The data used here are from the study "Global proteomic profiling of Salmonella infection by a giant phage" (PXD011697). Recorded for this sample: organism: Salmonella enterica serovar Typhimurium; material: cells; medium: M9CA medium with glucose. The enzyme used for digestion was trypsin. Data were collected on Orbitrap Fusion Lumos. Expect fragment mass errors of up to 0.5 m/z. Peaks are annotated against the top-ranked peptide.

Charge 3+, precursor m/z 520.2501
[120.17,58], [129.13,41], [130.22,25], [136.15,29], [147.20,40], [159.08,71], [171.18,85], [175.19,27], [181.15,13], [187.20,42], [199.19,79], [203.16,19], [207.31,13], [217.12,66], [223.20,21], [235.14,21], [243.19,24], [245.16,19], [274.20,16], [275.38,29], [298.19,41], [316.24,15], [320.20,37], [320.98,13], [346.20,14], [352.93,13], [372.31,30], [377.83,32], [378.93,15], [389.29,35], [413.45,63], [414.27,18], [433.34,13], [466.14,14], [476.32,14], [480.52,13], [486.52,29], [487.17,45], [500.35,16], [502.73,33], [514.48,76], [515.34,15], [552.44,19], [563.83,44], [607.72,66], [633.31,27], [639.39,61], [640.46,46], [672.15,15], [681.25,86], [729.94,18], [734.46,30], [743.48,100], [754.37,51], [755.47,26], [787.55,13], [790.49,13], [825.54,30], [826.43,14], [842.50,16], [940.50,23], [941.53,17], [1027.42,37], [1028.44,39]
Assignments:
147.20 → y1+ +K
275.38 → y2+ +K
389.29 → y3+ +N
552.44 → y4+ +Y
639.39 → y5+ +S
320.20 → y5++
754.37 → y6+ +D
377.83 → y6++
825.54 → y7+ +A
413.45 → y7++
940.50 → y8+ +D
1027.42 → y9+ +S
563.83 → y10++ +V
607.72 → y11++ +S
681.25 → y12++ +F
199.19 → b2+ +TP
346.20 → b3+ +F
433.34 → b4+ +S
734.46 → b7+ +VSD
129.13 → y1-H2O+
181.15 → b2-H2O+
171.18 → a2+
120.17 → imm F
136.15 → imm Y
755.47 → y6+ M+1
826.43 → y7+ M+1
941.53 → y8+ M+1
Leading candidate: TPFSVSDADSYNKK
Certainty: 99%
Precursor mass error: -1.7 ppm | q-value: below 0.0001 | Order taken from the database: T1-P2